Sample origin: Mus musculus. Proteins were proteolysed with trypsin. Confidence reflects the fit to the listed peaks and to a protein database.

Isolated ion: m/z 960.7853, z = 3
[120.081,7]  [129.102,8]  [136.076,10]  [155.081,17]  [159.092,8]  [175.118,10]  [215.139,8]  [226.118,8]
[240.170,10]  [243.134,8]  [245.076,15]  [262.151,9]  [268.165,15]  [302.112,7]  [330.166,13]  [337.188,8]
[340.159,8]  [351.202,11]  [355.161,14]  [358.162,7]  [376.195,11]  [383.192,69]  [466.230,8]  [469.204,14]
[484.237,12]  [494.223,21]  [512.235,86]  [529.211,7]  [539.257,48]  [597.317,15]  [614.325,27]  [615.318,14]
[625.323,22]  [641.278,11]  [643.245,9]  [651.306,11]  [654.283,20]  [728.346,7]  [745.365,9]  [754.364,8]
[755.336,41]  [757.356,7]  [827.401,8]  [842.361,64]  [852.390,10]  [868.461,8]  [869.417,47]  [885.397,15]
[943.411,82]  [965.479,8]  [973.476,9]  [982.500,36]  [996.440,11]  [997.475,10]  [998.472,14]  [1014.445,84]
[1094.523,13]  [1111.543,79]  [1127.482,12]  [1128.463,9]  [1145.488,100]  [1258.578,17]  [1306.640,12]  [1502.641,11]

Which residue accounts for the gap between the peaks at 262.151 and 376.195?
A gap of 114.044 fits asparagine (N), residue mass 114.043.

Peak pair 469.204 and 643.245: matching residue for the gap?
The distance between the peaks is 174.041, which fits the residue mass of cysteine (C) with propionamide, 174.046.

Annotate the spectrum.
175.118 → y1
262.151 → y2
376.195 → y3
539.257 → y4
654.283 → y5
755.336 → y6
842.361 → y7
943.411 → y8
1014.445 → y9
1145.488 → y10
1258.578 → y11
1502.641 → y13
885.397 → y16^2+
340.159 → b3
469.204 → b4
643.245 → b5
869.417 → b7
982.500 → b8
1111.543 → b9
996.440 → y9-H2O
1127.482 → y10-H2O
1128.463 → y10-NH3
852.390 → b7-NH3
965.479 → b8-NH3
1094.523 → b9-NH3
155.081 → internal PG
215.139 → internal LE-CO
226.118 → internal PQ
243.134 → internal LE
245.076 → internal DE
268.165 → internal PGL
355.161 → internal PQE
358.162 → internal LDE
383.192 → internal PGLD
512.235 → internal PGLDE
136.076 → immonium Y

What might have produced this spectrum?
NPQEC[+71.0371]LLLEPGLDEIMATSTDYNSR (good, 90%)

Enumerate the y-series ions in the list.
y1, y2, y3, y4, y5, y6, y7, y8, y9, y10, y11, y13 and y16.

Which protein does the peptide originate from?
Angiotensin-converting enzyme 2 (Ace2, Q8R0I0), residues 137 to 161.

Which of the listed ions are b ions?
b3, b4, b5, b7, b8 and b9.

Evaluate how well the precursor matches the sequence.
Against the calculated m/z of 960.7845, the error is +0.8 ppm.